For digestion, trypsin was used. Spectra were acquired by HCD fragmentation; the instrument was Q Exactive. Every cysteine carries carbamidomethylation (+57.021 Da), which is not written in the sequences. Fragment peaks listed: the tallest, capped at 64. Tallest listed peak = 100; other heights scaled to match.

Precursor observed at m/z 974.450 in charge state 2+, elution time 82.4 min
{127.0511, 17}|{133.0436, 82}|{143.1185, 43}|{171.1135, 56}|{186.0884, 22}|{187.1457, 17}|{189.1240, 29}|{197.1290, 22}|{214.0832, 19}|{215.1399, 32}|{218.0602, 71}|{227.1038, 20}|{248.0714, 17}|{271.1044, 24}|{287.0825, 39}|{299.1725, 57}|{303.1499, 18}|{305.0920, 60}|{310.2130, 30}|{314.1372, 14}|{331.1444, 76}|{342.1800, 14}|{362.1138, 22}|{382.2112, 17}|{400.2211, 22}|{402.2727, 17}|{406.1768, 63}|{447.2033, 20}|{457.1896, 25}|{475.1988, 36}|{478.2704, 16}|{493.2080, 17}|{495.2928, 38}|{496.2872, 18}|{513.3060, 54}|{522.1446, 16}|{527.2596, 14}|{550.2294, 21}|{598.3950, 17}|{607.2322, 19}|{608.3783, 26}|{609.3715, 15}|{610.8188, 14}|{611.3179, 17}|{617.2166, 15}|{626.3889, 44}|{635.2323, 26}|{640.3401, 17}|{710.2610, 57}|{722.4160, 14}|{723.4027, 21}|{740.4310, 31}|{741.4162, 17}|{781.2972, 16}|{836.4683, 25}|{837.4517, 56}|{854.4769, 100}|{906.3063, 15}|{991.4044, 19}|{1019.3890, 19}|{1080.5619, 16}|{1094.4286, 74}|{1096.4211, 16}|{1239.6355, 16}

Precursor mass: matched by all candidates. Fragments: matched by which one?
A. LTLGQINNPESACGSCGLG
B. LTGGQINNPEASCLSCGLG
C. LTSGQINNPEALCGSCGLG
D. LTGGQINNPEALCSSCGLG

Option: A; peptide: LTLGQINNPESACGSCGLG. b and y ion matches: 13 for A, 4 for B, 6 for C and 4 for D.

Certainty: 99%
Fragment matches:
854.48 → b8+
133.04 → imm. C(cam)
331.14 → internal CGL
1094.43 → y11+
218.06 → internal CG
406.18 → y4+
305.09 → internal CGS
299.17 → internal LGQ
710.26 → y7+
837.45 → b8-NH3+
171.11 → y2-H2O+
513.31 → b5+
626.39 → b6+
287.08 → internal CGS-H2O
495.29 → b5-H2O+
475.20 → y5-H2O+
215.14 → b2+
740.43 → b7+
310.21 → b3-H2O+
189.12 → y2+
608.38 → b6-H2O+
836.47 → b8-H2O+
197.13 → b2-H2O+
362.11 → internal GSCG
186.09 → internal GQ
400.22 → internal TLGQ
723.40 → b7-NH3+
550.23 → y6+
227.10 → internal PE
187.15 → a2+
598.40 → a6+
493.21 → y5+
248.07 → internal SC
781.30 → y8+
1080.56 → b10+
722.42 → b7-H2O+
314.14 → internal PES
342.18 → internal INN